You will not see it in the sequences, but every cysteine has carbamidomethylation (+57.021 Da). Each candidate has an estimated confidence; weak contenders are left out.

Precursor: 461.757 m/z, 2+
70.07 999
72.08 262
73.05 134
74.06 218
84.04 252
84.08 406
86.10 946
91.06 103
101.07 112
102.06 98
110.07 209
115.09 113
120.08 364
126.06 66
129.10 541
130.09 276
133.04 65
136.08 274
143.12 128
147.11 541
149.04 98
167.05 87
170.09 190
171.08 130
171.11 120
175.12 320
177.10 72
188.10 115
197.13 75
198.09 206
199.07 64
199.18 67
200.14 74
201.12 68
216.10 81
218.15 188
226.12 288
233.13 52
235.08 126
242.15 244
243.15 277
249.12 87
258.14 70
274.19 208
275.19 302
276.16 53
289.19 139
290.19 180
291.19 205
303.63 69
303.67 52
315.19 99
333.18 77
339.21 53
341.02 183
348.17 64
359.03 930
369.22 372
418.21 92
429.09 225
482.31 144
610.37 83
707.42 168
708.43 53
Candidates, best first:
- QSPQLPPR	99%
Source protein: Metaxin-3 (MTX3, Q5HYI7); Protein's organism: Homo sapiens; Measured neutral mass: 921.499 Da
Identified fragments:
175.12: y1
369.22: y3
482.31: y4
707.42: y6
216.10: b2
198.09: b2-H2O
199.07: b2-NH3
101.07: a1
188.10: a2
70.07: imm P
84.04: imm Q-NH3
86.10: imm L/I

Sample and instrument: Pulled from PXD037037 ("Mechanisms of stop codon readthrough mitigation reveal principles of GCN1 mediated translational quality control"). Species listed for the study: Caenorhabditis elegans and Homo sapiens. The digest was prepared with trypsin. Acquisition: HCD on Q Exactive HF.